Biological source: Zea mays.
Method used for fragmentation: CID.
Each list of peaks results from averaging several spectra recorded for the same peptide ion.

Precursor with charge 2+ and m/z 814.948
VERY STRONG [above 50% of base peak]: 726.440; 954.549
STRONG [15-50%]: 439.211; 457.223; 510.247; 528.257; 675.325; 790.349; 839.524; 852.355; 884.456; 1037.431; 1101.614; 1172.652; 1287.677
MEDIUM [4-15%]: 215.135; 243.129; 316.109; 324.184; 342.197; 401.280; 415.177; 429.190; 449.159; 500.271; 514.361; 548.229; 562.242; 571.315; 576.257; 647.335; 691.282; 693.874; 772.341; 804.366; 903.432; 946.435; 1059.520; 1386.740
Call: ELVDAFDLPDLIIR, probability 0.99
PTMs: none; Matched intensity: 78%; Order not shown by the fragments: E1-L2, P9-D10, I12-R14
Marked peaks: 401.280 [y3] | 514.361 [y4] | 726.440 [y6] | 839.524 [y7] | 954.549 [y8] | 1101.614 [y9] | 1172.652 [y10] | 1287.677 [y11] | 1386.740 [y12] | 693.874 [y12²⁺] | 243.129 [b2] | 342.197 [b3] | 457.223 [b4] | 528.257 [b5] | 675.325 [b6] | 790.349 [b7] | 903.432 [b8] | 324.184 [b3-H2O] | 439.211 [b4-H2O] | 510.247 [b5-H2O] | 772.341 [b7-H2O] | 215.135 [a2] | 500.271 [a5] | 647.335 [a6] | 449.159 [internal-DAFD]